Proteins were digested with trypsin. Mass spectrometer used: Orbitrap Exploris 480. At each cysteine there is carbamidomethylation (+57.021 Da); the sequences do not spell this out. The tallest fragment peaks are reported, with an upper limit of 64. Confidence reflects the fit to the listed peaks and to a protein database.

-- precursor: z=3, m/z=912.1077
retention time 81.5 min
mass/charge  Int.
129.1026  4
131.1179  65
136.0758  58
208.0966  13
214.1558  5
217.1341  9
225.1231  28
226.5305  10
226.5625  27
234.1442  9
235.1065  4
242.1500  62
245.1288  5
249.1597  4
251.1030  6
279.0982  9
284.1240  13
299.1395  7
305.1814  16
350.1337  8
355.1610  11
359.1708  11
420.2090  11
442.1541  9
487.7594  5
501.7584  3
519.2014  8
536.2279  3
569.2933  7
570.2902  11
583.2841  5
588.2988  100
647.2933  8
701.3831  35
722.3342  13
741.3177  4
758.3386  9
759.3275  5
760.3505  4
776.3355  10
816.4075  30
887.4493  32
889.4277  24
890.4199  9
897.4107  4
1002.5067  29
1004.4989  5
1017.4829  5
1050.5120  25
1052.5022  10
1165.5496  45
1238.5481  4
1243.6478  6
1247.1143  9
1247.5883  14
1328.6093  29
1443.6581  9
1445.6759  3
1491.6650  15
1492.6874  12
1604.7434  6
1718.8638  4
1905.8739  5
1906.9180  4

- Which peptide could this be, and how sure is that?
  LQPFNCKELLYYDYADLPADASK
ID confidence: very high

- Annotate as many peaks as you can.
  129.1026 is y1-H2O, 136.0758 is immonium Y, 214.1558 is a2, 217.1341 is internal-PF-CO, 225.1231 is b2-NH3, 234.1442 is y2, 235.1065 is internal-YA, 242.1500 is b2, 245.1288 is internal-PF, 251.1030 is internal-YD-CO, 279.0982 is internal-YD, 284.1240 is internal-PAD, 305.1814 is y3, 350.1337 is internal-DYA, 355.1610 is internal-PADA, 359.1708 is internal-PFN, 420.2090 is y4, 519.2014 is internal-PFNC, 570.2902 is y6-H2O, 583.2841 is b5-NH3, 588.2988 is y6, 647.2933 is internal-PFNCK, 701.3831 is y7, 760.3505 is b6, 776.3355 is internal-PFNCKE, 816.4075 is y8, 887.4493 is y9, 1017.4829 is b8, 1050.5120 is y10, 1165.5496 is y11, 1243.6478 is b10, 1328.6093 is y12, 1491.6650 is y13, 1604.7434 is y14

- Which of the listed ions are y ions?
  y2, y3, y4, y6, y7, y8, y9, y10, y11, y12, y13 and y14.

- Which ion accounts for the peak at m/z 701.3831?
  Ion y7 is the peak at m/z 701.3831: the last 7 residues (LPADASK), charge 1+.

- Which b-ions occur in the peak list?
  b2, b6, b8 and b10.

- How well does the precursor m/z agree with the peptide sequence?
  The calculated value is m/z 912.1071, and the resulting error is +0.6 ppm.